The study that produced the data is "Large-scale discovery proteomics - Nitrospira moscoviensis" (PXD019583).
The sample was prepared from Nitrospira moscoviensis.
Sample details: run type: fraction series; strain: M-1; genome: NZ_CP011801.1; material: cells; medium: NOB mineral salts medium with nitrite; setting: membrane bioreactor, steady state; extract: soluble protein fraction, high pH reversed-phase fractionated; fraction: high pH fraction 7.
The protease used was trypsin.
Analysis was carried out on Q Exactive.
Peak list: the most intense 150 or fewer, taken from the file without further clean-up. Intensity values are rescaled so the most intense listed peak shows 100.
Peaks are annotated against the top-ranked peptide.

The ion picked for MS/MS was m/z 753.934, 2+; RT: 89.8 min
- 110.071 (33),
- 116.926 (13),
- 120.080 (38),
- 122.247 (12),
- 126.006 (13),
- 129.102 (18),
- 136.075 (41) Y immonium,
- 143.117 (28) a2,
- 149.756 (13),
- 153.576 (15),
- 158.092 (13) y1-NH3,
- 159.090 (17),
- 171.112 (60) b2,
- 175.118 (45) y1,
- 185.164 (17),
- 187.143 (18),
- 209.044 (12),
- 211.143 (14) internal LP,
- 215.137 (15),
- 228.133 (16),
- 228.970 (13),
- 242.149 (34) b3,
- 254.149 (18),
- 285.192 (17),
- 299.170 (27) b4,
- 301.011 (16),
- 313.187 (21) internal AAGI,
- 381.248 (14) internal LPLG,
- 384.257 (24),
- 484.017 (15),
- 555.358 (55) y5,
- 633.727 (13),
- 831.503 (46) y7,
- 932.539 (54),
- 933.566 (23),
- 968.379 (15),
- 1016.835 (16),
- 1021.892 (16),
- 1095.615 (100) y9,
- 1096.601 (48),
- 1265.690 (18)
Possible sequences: {"VAAGIYTYLPLGLR": 0.99}
PTMs: none
Elemental formula: C72H115N17O18
Monoisotopic mass: 1505.8606 Da
Share of listed intensity explained: 47%
Bond coverage: 7 of 13
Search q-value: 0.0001
Species: Nitrospira moscoviensis
Residues the ladder does not order: V1-A2, Y6-T7, Y8-L9, P10-L13